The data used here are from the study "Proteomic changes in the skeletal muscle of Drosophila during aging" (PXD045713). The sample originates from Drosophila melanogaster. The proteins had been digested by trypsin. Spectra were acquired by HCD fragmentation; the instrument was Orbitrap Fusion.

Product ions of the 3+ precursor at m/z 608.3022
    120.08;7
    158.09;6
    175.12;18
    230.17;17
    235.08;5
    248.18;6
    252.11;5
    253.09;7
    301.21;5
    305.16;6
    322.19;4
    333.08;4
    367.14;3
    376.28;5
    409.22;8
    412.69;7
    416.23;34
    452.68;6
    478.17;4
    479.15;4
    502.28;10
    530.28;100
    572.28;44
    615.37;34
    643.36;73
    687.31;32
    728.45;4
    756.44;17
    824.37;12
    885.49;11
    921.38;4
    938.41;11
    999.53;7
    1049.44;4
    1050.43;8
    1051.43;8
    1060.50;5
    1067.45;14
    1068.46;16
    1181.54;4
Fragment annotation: 175.12 is y1 +R; 322.19 is y2 +F; 409.22 is y3 +S; 572.28 is y4 +Y; 687.31 is y5 +D; 824.37 is y6 +H; 412.69 is y6++; 938.41 is y7 +N; 1067.45 is y8 +E; 301.21 is b1 +[TMT6plex]-A; 416.23 is b2 +D; 530.28 is b3 +N; 643.36 is b4 +L; 756.44 is b5 +I; 885.49 is b6 +E; 999.53 is b7 +N; 158.09 is y1-NH3; 305.16 is y2-NH3; 921.38 is y7-NH3; 1049.44 is y8-H2O; 1050.43 is y8-NH3; 502.28 is a3; 615.37 is a4; 728.45 is a5; 252.11 is int NH; 253.09 is int HD; 367.14 is int NHD; 120.08 is imm F; 230.17 is cleaved tag; 1051.43 is y8-NH3 M+1; 1068.46 is y8 M+1
Suggested sequence: [TMT6plex]-ADNLIENHDYSFR (prob. 99%)
Mods: a TMT 6/10/11-plex tag on the N-terminus; Chemical formula: C77[13C]4H120N21[15N]O26; Monoisotopic mass: 1821.8849 Da; Precursor error: -0.1 ppm; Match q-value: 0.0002; Protein's organism: Drosophila melanogaster; Stretches of unproven order: none